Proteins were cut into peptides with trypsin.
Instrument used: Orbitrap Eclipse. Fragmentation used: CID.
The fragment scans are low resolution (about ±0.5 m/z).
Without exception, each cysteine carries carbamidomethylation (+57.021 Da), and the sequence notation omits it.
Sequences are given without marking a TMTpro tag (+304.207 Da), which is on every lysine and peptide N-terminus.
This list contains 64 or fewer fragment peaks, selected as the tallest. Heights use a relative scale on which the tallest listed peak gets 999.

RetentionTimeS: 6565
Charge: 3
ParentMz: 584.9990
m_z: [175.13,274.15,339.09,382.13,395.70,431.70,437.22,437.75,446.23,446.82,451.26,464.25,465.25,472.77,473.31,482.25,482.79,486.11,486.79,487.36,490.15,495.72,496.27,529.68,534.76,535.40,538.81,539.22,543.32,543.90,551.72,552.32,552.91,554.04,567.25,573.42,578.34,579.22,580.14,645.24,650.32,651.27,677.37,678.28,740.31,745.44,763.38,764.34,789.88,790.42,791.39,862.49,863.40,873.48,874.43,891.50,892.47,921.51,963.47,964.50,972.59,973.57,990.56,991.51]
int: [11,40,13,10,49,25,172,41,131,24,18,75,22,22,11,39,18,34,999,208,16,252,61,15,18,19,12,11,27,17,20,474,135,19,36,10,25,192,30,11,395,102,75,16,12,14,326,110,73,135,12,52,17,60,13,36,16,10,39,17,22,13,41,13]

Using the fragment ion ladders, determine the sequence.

The precursor at m/z 584.9990, charge 3+, has a neutral mass of 1751.975 Da.

Take water plus a proton (19.018) as the start and read the y series from the C-terminus:
y2 274.15: +255.13 = maybe R + V; order not shown
y 464.25: +190.10 = a gap that this step does not resolve
y 579.22: +114.97 = D
y 650.32: +71.10 = A
y 763.38: +113.06 = L/I
y 862.49: +99.11 = V
y 963.47: +100.98 = T
Remaining mass between the last y ion and MH+: 789.51 = a gap that this step does not resolve

The b series goes from the N-terminus, and its starting value is a proton (1.007):
b 578.34: +577.33 = maybe C(+57.02) + L/I, or S + W, after taking off the terminal +304.21; order not shown
b 677.37: +99.03 = V
b 790.42: +113.05 = L/I
b 891.50: +101.08 = T
b 990.56: +99.06 = V

The steps fix [577.33]VLTVLAD[190.10][255.13], where a mass stands for residues that they leave open. L = Leu or Ile.

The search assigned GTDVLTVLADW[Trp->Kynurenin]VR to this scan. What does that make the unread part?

577.33: [TMTpro]-GTD, 577.303 by calculation
190.10: W[Trp->Kynurenin], 190.074 by calculation
255.13: VR, 255.170 by calculation
Calculated mass 1751.974 Da; observed 1751.975 Da.

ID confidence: 90%
Annotation: {"b7-H2O++": 486.79, "b8++": 552.32, "y5": 650.32, "y6": 763.38, "b7++": 495.72, "y4": 579.22, "b6-H2O++": 437.22, "b5": 790.42, "b6++ or y3-H2O": 446.23, "y6 13C": 764.34, "y5 13C": 651.27, "y3": 464.25, "b4": 677.37, "b12++": 789.88, "b6-H2O": 873.48, "y7": 862.49, "b7": 990.56, "y2": 274.15, "y8++": 482.25, "y8": 963.47, "b6": 891.50, "y4 13C": 580.14, "b8-H2O++": 543.32, "y7++": 431.70, "b3": 578.34, "b7-H2O": 972.59, "y3 13C": 465.25, "y7 13C": 863.40, "y8 13C": 964.50, "b4 13C": 678.28, "b6 13C": 892.47, "b7-H2O 13C": 973.57, "b7 13C": 991.51, "b6-H2O 13C": 874.43, "b5 13C": 791.39}